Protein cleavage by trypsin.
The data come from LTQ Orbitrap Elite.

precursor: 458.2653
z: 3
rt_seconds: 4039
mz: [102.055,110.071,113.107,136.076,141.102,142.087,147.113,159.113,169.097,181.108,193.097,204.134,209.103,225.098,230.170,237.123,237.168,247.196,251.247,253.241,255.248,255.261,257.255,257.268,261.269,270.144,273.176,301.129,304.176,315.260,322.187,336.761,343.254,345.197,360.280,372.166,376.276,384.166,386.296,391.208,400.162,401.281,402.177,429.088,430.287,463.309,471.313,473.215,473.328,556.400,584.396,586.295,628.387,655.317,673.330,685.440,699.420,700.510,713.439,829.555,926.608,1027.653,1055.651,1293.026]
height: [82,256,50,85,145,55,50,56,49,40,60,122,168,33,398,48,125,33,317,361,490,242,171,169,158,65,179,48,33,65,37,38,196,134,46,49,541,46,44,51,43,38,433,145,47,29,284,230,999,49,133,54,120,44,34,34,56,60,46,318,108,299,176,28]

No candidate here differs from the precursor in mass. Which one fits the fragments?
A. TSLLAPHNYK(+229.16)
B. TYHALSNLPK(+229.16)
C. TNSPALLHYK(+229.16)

Answer: B

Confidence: 99%
Ion assignments: 376.276 (y1), 473.328 (y2), 237.168 (y2++), 402.177 (b3), 473.215 (b4), 586.295 (b5), 673.330 (b6), 384.166 (b3-H2O), 655.317 (b6-H2O), 237.123 (a2), 322.187 (int. HAL), 372.166 (int. YHA), 110.071 (imm(H)), 136.076 (imm(Y)), 230.170 (whole tag)